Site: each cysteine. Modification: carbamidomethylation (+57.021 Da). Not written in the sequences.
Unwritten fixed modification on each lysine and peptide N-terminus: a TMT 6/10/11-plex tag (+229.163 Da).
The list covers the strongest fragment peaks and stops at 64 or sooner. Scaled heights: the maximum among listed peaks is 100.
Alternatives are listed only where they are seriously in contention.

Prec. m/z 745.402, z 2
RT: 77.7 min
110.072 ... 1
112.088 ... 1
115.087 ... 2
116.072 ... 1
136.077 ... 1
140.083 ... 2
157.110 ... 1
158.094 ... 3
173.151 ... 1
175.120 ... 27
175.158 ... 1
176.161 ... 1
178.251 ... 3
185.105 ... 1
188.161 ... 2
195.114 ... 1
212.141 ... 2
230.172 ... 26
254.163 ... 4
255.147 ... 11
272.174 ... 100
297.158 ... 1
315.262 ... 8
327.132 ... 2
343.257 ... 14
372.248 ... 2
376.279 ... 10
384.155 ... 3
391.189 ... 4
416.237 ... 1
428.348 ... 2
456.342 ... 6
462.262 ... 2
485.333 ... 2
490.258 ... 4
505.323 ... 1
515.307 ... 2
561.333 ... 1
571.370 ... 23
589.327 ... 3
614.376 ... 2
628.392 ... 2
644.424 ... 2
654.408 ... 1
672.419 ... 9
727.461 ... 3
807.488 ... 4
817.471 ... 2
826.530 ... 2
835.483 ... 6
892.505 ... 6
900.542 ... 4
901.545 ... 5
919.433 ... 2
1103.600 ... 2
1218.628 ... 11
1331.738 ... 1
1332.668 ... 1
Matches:
* LIDTYGPNDPR (99%)
Modifications: only the fixed ones; Chemical formula: C63[13C]4H105N16[15N]O21; Matched intensity: 79%; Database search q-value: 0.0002; Neutral mass: 1488.789 Da
Fragment matches:
y1: 175.120
y2: 272.174
y8: 919.433
b1: 343.257
b2: 456.342
b3: 571.370
b4: 672.419
b5: 835.483
b6: 892.505
b8: 1103.600
b9: 1218.628
y1-H2O: 157.110
y1-NH3: 158.094
y2-H2O: 254.163
y2-NH3: 255.147
b4-H2O: 654.408
b5-H2O: 817.471
a1: 315.262
a2: 428.348
a4: 644.424
a5: 807.488
PND internal: 327.132
GPND internal: 384.155
imm. R-NH3: 112.088
imm. Y: 136.077
whole tag: 230.172

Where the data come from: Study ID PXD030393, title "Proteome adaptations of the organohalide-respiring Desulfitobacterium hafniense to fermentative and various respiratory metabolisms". Origin (species): Desulfitobacterium hafniense DCB-2. The proteins underwent trypsin digestion. Run on Orbitrap Fusion Lumos, fragmented with HCD.